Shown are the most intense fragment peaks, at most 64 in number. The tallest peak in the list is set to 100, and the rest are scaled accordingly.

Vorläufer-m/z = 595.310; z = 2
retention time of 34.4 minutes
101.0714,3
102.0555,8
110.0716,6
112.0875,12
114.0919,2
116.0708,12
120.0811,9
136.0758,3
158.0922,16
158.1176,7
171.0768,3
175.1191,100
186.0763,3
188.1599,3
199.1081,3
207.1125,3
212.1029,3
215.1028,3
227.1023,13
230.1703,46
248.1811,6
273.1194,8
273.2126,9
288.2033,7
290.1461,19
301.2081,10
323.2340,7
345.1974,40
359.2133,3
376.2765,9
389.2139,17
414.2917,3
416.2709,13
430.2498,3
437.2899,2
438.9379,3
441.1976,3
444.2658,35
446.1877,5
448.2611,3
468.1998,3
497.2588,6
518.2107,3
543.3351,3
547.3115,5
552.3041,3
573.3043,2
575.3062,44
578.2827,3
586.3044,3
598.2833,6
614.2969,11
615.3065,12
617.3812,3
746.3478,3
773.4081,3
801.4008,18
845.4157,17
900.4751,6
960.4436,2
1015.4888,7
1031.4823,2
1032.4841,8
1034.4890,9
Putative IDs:
1) [TMT6plex]-DVMPEVN[Deamidated]R: strong
Molecular formula: C47[13C]4H85N12[15N]O17S; Calculated mass: 1188.6012 Da; Bonds covered: 6 of 7; Precursor neutral mass: 1188.605 Da; Residues whose order the peaks leave open: P4-E5
Peak labels:
* 175.12 = y1
* 290.15 = y2
* 389.21 = y3
* 615.31 = y5
* 746.35 = y6
* 845.42 = y7
* 345.20 = b1
* 444.27 = b2
* 575.31 = b3
* 801.40 = b5
* 900.48 = b6
* 1015.49 = b7
* 158.09 = y1-NH3
* 273.12 = y2-NH3
* 598.28 = y5-NH3
* 416.27 = a2
* 547.31 = a3
* 773.41 = a5
* 586.30 = precursor-H2O²⁺
* 199.11 = int PE-CO
* 215.10 = int VN[Deamidated]
* 227.10 = int PE
* 441.20 = int PEVN[Deamidated]
* 102.06 = imm. E
* 112.09 = imm. R-NH3
* 230.17 = whole tag

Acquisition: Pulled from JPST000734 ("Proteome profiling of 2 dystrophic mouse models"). This sample is of Mus musculus origin. Recorded for this sample: strain: C57BL/6 background; material: tibialis anterior muscle; health: mixed: healthy and Duchenne muscular dystrophy models; multiplexed genotypes: wild type, mdx, mdx52 (3 mice each); fraction: IEF fraction 13. enzyme=trypsin. Spectra were acquired by HCD fragmentation; the instrument was Q Exactive.